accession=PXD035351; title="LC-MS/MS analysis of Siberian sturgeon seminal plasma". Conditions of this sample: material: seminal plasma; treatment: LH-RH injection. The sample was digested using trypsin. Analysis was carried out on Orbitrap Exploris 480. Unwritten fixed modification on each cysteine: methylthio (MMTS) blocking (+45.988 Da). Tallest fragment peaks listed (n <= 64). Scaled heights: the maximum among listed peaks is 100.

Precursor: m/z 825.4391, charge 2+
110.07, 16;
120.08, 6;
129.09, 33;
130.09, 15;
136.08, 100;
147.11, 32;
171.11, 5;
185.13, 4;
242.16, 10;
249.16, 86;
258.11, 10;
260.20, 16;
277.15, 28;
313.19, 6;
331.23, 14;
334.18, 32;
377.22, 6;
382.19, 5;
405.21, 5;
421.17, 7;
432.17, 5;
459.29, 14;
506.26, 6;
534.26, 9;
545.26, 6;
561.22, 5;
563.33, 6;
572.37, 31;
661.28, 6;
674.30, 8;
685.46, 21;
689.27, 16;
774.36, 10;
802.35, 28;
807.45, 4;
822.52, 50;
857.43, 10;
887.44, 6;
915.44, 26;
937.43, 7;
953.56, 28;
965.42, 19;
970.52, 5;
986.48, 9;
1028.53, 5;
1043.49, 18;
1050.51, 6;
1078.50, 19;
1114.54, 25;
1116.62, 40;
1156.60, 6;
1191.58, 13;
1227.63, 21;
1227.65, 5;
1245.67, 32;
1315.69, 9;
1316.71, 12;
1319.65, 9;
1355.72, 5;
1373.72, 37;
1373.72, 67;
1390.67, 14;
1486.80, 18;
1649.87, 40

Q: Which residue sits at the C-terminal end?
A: Lysine, written K.

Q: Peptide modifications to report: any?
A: No reportable modification.

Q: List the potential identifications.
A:
1. YLGAEYMHIIQALK, 0.99

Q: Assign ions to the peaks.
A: y1 (147.11), y2 (260.20), y3 (331.23), y4 (459.29), y6 (685.46), y7 (822.52), y8 (953.56), y9 (1116.62), y10 (1245.67), y11 (1316.71), y12 (1373.72), y13 (1486.80), b2 (277.15), b3 (334.18), b4 (405.21), b5 (534.26), b8 (965.42), b9 (1078.50), b11 (1319.65), b12 (1390.67), y1-NH3 (130.09), y10-H2O (1227.65), y12-H2O (1355.72), a2 (249.16), a4 (377.22), a5 (506.26), a9 (1050.51), p (1649.87), internal-LG (171.11), internal-AL (185.13), internal-IQA (313.19), internal-MHI (382.19), internal-GAEY (421.17), internal-YMH (432.17), internal-YMHI (545.26), internal-EYMH (561.22), immonium H (110.07), immonium Y (136.08)

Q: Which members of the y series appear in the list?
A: y1, y2, y3, y4, y6, y7, y8, y9, y10, y11, y12 and y13.

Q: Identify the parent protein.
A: Transferrin-like domain-containing protein (EOD39_7237, A0A662YXR3, Acipenser ruthenus), residues 320 to 333; the same sequence is also encoded elsewhere (other genes: 7).

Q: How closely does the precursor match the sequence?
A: The m/z should be 825.4396 in theory, so the error is -0.6 ppm.